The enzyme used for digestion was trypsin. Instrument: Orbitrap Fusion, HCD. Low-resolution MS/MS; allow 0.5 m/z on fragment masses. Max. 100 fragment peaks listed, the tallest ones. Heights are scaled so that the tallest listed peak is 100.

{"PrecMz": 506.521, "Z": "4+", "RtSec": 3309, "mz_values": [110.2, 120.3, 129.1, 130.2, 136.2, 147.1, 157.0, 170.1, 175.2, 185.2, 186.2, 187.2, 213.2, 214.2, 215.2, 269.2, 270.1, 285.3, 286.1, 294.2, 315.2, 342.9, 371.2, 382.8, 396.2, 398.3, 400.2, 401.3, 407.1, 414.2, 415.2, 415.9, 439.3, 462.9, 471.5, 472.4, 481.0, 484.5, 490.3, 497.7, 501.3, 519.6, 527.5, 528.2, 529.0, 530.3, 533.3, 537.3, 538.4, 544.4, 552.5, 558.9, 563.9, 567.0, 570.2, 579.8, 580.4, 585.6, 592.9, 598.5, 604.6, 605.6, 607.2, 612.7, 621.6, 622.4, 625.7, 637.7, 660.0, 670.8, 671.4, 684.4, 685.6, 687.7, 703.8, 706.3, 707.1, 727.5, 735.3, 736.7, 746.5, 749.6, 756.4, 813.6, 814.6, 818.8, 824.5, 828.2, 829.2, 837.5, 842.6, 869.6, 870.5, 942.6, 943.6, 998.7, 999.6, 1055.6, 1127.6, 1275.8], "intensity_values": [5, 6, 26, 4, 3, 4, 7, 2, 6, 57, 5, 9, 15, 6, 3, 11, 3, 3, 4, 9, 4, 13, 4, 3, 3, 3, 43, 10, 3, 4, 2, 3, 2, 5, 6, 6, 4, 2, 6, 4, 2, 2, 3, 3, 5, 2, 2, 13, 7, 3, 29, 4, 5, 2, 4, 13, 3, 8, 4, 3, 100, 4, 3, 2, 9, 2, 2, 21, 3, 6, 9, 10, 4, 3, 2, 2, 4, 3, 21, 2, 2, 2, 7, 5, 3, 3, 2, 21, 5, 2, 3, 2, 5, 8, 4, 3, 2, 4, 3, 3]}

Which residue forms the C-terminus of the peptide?
R (arginine).

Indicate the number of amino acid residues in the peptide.
18 amino acid residues.

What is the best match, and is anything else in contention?
LVGVGEKVDALEEFHPQR (99%)

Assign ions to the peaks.
175.2 y1, 185.2 a2, 213.2 b2, 269.2 y4++, 286.1 y2-NH3, 342.9 y5++, 400.2 y3, 401.3 y3 M+1, 537.3 y4, 552.5 y14+++, 563.9 y9++, 604.6 y16+++, 621.6 y10++, 637.7 y17+++, 684.4 y5, 685.6 y5 M+1, 828.2 y14++, 1055.6 y8